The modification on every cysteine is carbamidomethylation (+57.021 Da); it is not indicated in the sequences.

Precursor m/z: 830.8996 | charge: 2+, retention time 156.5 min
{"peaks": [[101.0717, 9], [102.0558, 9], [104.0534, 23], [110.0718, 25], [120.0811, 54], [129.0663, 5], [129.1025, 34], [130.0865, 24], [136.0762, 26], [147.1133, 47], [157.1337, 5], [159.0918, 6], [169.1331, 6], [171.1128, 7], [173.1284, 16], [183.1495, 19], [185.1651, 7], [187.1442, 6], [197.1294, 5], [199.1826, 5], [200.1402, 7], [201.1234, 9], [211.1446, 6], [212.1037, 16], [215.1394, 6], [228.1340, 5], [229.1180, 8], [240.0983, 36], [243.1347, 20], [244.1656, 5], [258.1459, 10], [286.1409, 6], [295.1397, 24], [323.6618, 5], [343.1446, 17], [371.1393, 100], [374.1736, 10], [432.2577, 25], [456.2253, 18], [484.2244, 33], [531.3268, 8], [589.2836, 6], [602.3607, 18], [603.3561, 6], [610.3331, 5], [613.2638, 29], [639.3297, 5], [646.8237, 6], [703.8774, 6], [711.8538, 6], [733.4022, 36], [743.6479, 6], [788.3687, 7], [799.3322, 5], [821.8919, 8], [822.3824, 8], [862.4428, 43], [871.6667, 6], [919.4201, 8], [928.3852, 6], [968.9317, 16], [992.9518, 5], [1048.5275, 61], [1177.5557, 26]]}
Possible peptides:
- (pyro)-QQMLEWEMAVREK	0.99
Elemental formula: C72H113N19O22S2 | Mass error: +5.9 ppm | Explained intensity: 68% | Taxon: Homo sapiens | Observed mass: 1659.785 Da
Ion assignments: 371.1393 (b3), 1048.5275 (y8), 147.1133 (y1), 862.4428 (y7), 733.4022 (y6), 240.0983 (b2), 129.1025 (y1-H2O), 484.2244 (b4), 613.2638 (b5), 1177.5557 (y9), 432.2577 (y3), 130.0865 (y1-NH3), 104.0534 (imm(M)), 243.1347 (int LE), 456.2253 (a4), 602.3607 (y5), 343.1446 (a3), 212.1037 (a2), 374.1736 (int MLE), 258.1459 (y2-H2O), 101.0717 (imm(Q)), 102.0558 (imm(E)), 821.8919 (p-H2O^2), 822.3824 (p-NH3^2), 531.3268 (y4), 171.1128 (int AV), 159.0918 (imm(W)), 215.1394 (int LE-CO), 589.2836 (y9^2), 928.3852 (b7), 799.3322 (b6)

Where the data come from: The sample is from Homo sapiens. Recorded for this sample: method: Q Exactive, LC-MS/MS. The protease here was trypsin. The technique used to fragment the peptides was HCD.